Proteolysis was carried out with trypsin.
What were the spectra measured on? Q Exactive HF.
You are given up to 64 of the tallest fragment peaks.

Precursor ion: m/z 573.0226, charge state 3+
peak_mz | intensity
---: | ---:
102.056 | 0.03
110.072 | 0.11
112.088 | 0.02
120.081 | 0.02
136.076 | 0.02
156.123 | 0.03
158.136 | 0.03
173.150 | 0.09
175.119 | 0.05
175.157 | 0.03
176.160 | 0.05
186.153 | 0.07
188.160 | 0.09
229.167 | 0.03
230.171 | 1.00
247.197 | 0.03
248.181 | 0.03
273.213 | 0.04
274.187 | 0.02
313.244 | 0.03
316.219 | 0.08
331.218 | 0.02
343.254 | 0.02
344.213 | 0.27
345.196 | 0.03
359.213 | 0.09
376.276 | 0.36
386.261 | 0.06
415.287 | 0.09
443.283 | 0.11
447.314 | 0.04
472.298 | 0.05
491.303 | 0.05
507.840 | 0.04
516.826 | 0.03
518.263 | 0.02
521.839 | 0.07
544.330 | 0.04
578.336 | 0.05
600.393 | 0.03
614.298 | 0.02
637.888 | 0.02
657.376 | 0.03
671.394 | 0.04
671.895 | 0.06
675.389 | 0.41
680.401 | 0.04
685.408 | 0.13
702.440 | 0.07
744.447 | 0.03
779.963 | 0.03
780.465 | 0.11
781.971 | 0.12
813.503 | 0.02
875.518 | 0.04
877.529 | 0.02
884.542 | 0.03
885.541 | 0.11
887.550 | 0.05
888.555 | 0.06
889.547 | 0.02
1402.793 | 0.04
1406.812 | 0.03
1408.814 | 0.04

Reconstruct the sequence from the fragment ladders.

The precursor ion at m/z 573.0226 carries charge 3+, so its neutral mass is 1716.046 Da.

Reading from the C-terminal end, the y series starts at water plus a proton (19.018):
y1 376.276: +357.258 = K(+229.16)
y2 491.303: +115.027 = D
y3 578.336: +87.033 = S
y4 675.389: +97.053 = P
Interval from the last y ion to the full peptide (MH+): 1041.66 = a stretch that the mass alone does not identify

Reading from the N-terminal end, the b series starts at a proton (1.007):
b1 344.213: +343.206 = N with the terminal +229.16
b2 443.283: +99.070 = V
b4 685.408: +242.125 = a mass that would fit E + L/I

b 685.408 plus y 675.389 differs from the neutral mass plus two protons by 357.26 = K(+229.16)

So far the sequence reads (tmt)-NV[242.125 Da]K(tmt)PSDK(tmt), with masses in place of the unread parts.

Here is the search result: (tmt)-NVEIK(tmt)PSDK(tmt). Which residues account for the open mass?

- EI: calculated 242.127, observed 242.125
Its calculated mass is 1716.039 Da, and the precursor gives 1716.046.

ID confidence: 0.99
Ions assigned: 376.28 (y1) | 491.30 (y2) | 578.34 (y3) | 675.39 (y4) | 516.83 (y5++) | 637.89 (y7++) | 344.21 (b1) | 443.28 (b2) | 685.41 (b4) | 521.84 (b5++) | 671.39 (b8++) | 657.38 (y4-H2O) | 316.22 (a1) | 415.29 (a2) | 544.33 (a3) | 600.39 (int EIK(tmt)) | 102.06 (Imm-E) | 230.17 (tag ion)